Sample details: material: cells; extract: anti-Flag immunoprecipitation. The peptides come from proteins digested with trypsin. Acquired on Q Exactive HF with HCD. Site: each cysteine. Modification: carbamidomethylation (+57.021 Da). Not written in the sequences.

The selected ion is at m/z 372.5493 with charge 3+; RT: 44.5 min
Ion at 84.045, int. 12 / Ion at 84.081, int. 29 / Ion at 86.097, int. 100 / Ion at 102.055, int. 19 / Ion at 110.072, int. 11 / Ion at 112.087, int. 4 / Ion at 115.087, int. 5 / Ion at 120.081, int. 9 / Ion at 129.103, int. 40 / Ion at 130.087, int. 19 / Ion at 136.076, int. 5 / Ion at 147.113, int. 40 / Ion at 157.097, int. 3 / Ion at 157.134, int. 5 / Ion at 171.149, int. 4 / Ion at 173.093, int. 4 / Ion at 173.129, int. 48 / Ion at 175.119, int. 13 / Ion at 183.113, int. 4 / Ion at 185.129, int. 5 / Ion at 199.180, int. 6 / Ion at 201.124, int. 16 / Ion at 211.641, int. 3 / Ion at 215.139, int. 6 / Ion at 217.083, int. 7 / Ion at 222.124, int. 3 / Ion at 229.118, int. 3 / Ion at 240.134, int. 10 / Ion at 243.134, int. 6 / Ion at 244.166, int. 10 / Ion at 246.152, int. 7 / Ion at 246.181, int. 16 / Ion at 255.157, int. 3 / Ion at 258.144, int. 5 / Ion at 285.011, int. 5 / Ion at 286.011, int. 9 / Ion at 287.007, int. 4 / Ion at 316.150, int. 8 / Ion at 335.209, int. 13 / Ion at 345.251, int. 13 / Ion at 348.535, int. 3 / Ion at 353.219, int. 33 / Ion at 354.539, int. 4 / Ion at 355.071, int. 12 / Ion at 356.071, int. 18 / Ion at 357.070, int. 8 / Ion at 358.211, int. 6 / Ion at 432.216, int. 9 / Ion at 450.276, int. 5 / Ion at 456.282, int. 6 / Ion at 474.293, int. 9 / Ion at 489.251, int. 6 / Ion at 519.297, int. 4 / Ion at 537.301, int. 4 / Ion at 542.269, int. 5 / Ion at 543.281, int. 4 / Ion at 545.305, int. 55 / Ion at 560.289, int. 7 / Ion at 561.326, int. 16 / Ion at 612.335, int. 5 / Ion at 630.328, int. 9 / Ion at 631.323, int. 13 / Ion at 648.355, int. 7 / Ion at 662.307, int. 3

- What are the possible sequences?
  EKLPSSEVVK (confidence 99%)

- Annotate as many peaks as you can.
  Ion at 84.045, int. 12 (imm(E-H2O)) / Ion at 84.081, int. 29 (imm(K-NH3)) / Ion at 86.097, int. 100 (imm(L/I)) / Ion at 102.055, int. 19 (a1) / Ion at 110.072, int. 11 (?) / Ion at 112.087, int. 4 (?) / Ion at 115.087, int. 5 (?) / Ion at 120.081, int. 9 (?) / Ion at 129.103, int. 40 (y1-H2O) / Ion at 130.087, int. 19 (y1-NH3) / Ion at 136.076, int. 5 (?) / Ion at 147.113, int. 40 (y1) / Ion at 157.097, int. 3 (?) / Ion at 157.134, int. 5 (?) / Ion at 171.149, int. 4 (?) / Ion at 173.093, int. 4 (?) / Ion at 173.129, int. 48 (y3 2+) / Ion at 175.119, int. 13 (?) / Ion at 183.113, int. 4 (?) / Ion at 185.129, int. 5 (?) / Ion at 199.180, int. 6 (?) / Ion at 201.124, int. 16 (internal EV-CO) / Ion at 211.641, int. 3 (?) / Ion at 215.139, int. 6 (?) / Ion at 217.083, int. 7 (internal SE) / Ion at 222.124, int. 3 (?) / Ion at 229.118, int. 3 (internal EV) / Ion at 240.134, int. 10 (b2-H2O) / Ion at 243.134, int. 6 (?) / Ion at 244.166, int. 10 (?) / Ion at 246.152, int. 7 (?) / Ion at 246.181, int. 16 (y2) / Ion at 255.157, int. 3 (?) / Ion at 258.144, int. 5 (b2) / Ion at 285.011, int. 5 (?) / Ion at 286.011, int. 9 (?) / Ion at 287.007, int. 4 (?) / Ion at 316.150, int. 8 (internal SEV) / Ion at 335.209, int. 13 (?) / Ion at 345.251, int. 13 (y3) / Ion at 348.535, int. 3 (?) / Ion at 353.219, int. 33 (b3-H2O) / Ion at 354.539, int. 4 (?) / Ion at 355.071, int. 12 (?) / Ion at 356.071, int. 18 (?) / Ion at 357.070, int. 8 (?) / Ion at 358.211, int. 6 (?) / Ion at 432.216, int. 9 (?) / Ion at 450.276, int. 5 (b4-H2O) / Ion at 456.282, int. 6 (y4-H2O) / Ion at 474.293, int. 9 (y4) / Ion at 489.251, int. 6 (?) / Ion at 519.297, int. 4 (?) / Ion at 537.301, int. 4 (b5-H2O) / Ion at 542.269, int. 5 (?) / Ion at 543.281, int. 4 (?) / Ion at 545.305, int. 55 (?) / Ion at 560.289, int. 7 (?) / Ion at 561.326, int. 16 (y5) / Ion at 612.335, int. 5 (?) / Ion at 630.328, int. 9 (?) / Ion at 631.323, int. 13 (y6-NH3) / Ion at 648.355, int. 7 (y6) / Ion at 662.307, int. 3 (?)